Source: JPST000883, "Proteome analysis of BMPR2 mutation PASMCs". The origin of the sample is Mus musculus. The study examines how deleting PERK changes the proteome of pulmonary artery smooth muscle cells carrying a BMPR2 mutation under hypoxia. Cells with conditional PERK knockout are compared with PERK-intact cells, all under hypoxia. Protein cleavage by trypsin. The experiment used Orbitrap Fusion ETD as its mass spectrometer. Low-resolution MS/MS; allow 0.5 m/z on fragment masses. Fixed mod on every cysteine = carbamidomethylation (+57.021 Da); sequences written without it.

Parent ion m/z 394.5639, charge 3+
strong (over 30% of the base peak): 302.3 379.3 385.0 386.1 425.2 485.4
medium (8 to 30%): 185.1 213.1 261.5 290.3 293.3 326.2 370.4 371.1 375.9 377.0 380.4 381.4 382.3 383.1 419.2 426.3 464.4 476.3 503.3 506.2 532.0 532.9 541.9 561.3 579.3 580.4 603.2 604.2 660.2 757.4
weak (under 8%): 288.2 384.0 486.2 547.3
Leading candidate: VLLVPGPEKET (prob. 0.99)
PTMs: none
Formula: C54H92N12O17
Precursor error: -0.4 ppm
Matched intensity: 63%
Cleavages seen: 8 of 10
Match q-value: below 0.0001
Precursor neutral mass: 1180.670 Da
Order taken from the database: E8-E10
Assigned peaks: 506.2: y4, 603.2: y5, 302.3: y5++, 660.2: y6, 757.4: y7, 379.3: y7++, 485.4: y9++, 541.9: y10++, 213.1: b2, 326.2: b3, 425.2: b4, 579.3: b6, 290.3: b6++, 532.0: b10++, 293.3: y5-H2O++, 561.3: b6-H2O, 185.1: a2, 426.3: b4 iso1, 580.4: b6 iso1, 604.2: y5 iso1